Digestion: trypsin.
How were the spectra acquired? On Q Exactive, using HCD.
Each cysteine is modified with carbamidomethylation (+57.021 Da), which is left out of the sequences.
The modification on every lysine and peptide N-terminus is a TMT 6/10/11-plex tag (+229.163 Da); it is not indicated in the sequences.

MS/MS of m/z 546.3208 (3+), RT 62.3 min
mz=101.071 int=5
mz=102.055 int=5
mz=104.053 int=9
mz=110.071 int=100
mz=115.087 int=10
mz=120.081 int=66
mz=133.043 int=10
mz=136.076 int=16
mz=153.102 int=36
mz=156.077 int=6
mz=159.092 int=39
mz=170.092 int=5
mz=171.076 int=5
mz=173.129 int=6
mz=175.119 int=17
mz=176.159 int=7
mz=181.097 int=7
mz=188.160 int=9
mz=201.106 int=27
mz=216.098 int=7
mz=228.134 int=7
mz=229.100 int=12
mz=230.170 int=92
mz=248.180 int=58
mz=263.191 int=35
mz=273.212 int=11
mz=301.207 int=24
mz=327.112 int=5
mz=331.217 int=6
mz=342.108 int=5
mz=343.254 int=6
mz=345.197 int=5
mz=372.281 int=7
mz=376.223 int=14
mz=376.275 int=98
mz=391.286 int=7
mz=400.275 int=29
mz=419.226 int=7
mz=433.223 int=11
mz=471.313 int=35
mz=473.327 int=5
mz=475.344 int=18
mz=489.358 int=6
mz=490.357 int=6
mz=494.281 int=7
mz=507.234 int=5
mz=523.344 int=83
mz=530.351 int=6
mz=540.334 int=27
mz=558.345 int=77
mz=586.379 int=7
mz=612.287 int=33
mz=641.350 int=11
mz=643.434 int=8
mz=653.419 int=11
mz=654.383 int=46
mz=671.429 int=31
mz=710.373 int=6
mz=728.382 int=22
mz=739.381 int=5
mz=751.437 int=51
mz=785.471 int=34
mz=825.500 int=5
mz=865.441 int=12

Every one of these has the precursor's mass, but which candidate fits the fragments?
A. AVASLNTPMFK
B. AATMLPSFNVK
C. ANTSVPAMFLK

A, i.e. AVASLNTPMFK. Counting the matched b and y ions gives 11 for A, 3 for B and 3 for C.

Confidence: near certain, 99%
Assigned peaks:
y1 376.28
tag ion 230.17
y2 523.34
b4 558.35
imm F 120.08
y4 751.44
y3 654.38
b3 471.31
b6 785.47
b5 671.43
b2 400.28
b4-H2O 540.33
internal PM-CO 201.11
b1 301.21
y4++ 376.22
internal PM 229.10
b5-H2O 653.42
a1 273.21
imm M 104.05
a5 643.43
internal NT 216.10
a2 372.28
internal LN 228.13
a4 530.35